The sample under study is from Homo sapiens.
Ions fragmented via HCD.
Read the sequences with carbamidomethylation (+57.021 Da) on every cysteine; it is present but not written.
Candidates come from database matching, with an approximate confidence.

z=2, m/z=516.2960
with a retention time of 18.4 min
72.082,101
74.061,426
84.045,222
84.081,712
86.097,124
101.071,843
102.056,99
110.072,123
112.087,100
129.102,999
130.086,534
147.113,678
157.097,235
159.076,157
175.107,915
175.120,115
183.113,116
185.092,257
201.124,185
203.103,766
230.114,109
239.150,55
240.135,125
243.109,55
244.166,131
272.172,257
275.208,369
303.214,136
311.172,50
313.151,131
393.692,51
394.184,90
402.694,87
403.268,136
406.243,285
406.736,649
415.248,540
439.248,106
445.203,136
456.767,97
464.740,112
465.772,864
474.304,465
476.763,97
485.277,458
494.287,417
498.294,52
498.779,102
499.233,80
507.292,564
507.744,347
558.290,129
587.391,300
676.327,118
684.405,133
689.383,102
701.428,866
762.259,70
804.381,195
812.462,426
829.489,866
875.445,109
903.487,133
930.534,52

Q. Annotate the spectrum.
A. [(147.113, "y1 +K"), (275.208, "y2 +K"), (403.268, "y3 +Q"), (474.304, "y4 +A"), (587.391, "y5 +L"), (701.428, "y6 +N"), (829.489, "y7 +Q"), (415.248, "y7^2+"), (930.534, "y8 +T"), (465.772, "y8^2+"), (203.103, "b2 +TT"), (445.203, "b4 +QN"), (558.290, "b5 +L"), (129.102, "y1-H2O"), (130.086, "y1-NH3"), (684.405, "y6-NH3"), (812.462, "y7-NH3"), (406.736, "y7-NH3^2+"), (456.767, "y8-H2O^2+"), (185.092, "b2-H2O"), (313.151, "b3-H2O"), (74.061, "a1"), (175.107, "a2"), (507.292, "precursor-H2O^2+"), (230.114, "TQ internal"), (243.109, "QN internal"), (84.045, "imm Q-NH3"), (84.081, "imm K-NH3"), (86.097, "imm L/I"), (101.071, "imm Q")]

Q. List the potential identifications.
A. TTQNLAQKK 99%

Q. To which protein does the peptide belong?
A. Vesicle-associated membrane protein 5 (VAMP5, O95183), residues 54 to 62.

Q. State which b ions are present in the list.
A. b2, b4 and b5.

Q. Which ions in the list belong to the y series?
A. y1, y2, y3, y4, y5, y6, y7 and y8.

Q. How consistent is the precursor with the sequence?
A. The error is +0.3 ppm relative to the theoretical m/z of 516.2958.